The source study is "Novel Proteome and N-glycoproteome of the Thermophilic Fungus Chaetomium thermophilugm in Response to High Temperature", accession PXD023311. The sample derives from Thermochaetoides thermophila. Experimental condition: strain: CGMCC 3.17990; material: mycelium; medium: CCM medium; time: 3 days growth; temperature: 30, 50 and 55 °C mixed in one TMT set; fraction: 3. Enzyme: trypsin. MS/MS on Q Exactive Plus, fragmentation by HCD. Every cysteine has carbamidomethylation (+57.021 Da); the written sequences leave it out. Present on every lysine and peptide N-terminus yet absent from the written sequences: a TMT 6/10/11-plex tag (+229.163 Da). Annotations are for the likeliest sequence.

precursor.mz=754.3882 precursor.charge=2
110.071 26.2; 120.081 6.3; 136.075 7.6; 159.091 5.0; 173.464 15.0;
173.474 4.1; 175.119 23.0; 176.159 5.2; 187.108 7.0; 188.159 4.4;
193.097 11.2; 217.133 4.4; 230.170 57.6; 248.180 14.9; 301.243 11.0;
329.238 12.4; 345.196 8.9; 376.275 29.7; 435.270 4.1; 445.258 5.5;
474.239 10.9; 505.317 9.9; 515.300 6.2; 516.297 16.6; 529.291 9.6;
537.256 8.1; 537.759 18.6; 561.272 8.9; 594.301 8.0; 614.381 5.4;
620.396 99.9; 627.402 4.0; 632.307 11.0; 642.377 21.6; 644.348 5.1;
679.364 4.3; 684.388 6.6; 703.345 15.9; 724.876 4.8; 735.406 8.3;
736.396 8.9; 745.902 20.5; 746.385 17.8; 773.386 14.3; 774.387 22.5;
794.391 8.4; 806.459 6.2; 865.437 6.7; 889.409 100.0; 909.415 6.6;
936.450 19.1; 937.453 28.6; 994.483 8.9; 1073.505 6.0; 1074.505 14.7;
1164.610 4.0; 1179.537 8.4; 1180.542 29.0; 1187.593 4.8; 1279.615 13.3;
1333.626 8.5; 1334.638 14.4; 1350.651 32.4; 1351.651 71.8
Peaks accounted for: {"imm H": 110.071, "imm F": 120.081, "imm Y": 136.075, "y1": 175.119, "whole tag": 230.170, "a1": 301.243, "b1": 329.238, "y3": 435.270, "b3": 515.300, "b7(2+)": 537.256, "b4": 644.348, "b5": 773.386, "b6": 936.450, "b7": 1073.505, "y9": 1179.537}
Candidates:
1. VGEEEYHIFR	99%
Modifications: only the fixed ones
Calculated mass: 1506.7670 Da
Mass error: -3.4 ppm
Bonds covered: 7 of 9
Source protein: Putative mitochondrial 10 kDa heat shock protein (CTHT_0031390, G0S4L1)
Location: 86-95
Protein's organism: Chaetomium thermophilum
Order not fixed by the main ion series: G2-E3, I8-F9